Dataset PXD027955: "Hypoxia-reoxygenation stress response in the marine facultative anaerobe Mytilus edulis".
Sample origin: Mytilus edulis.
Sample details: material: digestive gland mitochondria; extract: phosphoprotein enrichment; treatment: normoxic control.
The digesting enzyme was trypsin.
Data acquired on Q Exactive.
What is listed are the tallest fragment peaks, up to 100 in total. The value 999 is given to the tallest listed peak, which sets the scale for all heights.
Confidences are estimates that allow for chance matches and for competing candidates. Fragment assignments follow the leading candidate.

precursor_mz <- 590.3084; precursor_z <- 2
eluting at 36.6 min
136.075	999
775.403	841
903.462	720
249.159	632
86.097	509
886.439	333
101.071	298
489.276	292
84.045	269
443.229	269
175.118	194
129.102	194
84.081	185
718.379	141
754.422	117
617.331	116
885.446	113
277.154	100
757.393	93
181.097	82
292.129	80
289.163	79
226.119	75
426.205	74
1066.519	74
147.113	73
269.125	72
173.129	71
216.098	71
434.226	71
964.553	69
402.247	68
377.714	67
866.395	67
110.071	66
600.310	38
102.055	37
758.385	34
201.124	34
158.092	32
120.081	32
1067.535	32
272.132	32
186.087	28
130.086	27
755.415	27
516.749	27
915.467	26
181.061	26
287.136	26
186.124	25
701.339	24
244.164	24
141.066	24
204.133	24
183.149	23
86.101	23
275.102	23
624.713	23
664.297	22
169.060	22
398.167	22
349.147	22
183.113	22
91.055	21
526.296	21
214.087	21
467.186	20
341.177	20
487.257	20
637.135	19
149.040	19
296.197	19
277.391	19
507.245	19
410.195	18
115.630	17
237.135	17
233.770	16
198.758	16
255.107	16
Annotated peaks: 175.118: y1 +R, 289.163: y2 +N, 402.247: y3 +L, 489.276: y4 +S, 617.331: y5 +Q, 718.379: y6 +T, 775.403: y7 +G, 903.462: y8 +Q, 1066.519: y9 +Y, 277.154: b2 +LY, 158.092: y1-NH3, 272.132: y2-NH3, 600.310: y5-NH3, 757.393: y7-H2O, 758.385: y7-NH3, 885.446: y8-H2O, 886.439: y8-NH3, 443.229: y8-H2O(2+), 249.159: a2, 173.129: internal-SL-CO, 183.113: internal-SL-H2O, 186.087: internal-QG, 201.124: internal-SL, 216.098: internal-QS, 269.125: internal-QGT-H2O, 287.136: internal-QGT, 292.129: internal-YQ, 349.147: internal-YQG, 84.045: Q-NH3 immonium, 86.097: L/I immonium, 101.071: Q immonium, 136.075: Y immonium
Likeliest peptide: LYQGTQSLNR
Confidence in the match: 99%
Other contenders: none
Mods: none
Molecular formula: C50H82N16O17
Explained intensity: 77%
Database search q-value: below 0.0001
Neutral mass: 1178.602 Da